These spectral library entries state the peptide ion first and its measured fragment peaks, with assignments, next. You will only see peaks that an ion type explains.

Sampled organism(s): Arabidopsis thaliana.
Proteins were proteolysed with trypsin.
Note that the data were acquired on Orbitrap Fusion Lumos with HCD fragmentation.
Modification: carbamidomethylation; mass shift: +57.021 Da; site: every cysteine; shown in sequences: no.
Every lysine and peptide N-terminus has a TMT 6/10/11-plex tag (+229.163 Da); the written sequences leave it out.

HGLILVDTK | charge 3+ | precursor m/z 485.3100
#1 110.071  12 (immonium H)
#2 212.629  4 (b2^2)
#3 230.171  54 (intact tag)
#4 269.171  13 (b3^2)
#5 325.714  18 (b4^2)
#6 367.230  7 (b1)
#7 376.277  34 (y1)
#8 424.252  28 (b2)
#9 477.324  57 (y2)
#10 509.340  13 (a3)
#11 537.336  100 (b3)
#12 574.341  9 (y3-18)
#13 592.352  77 (y3)
#14 622.424  11 (a4)
#15 650.420  80 (b4)
#16 673.409  6 (y4-18)
#17 691.420  33 (y4)
#18 735.508  4 (a5)
#19 763.504  24 (b5)
#20 804.504  10 (y5)
Match confidence: 99%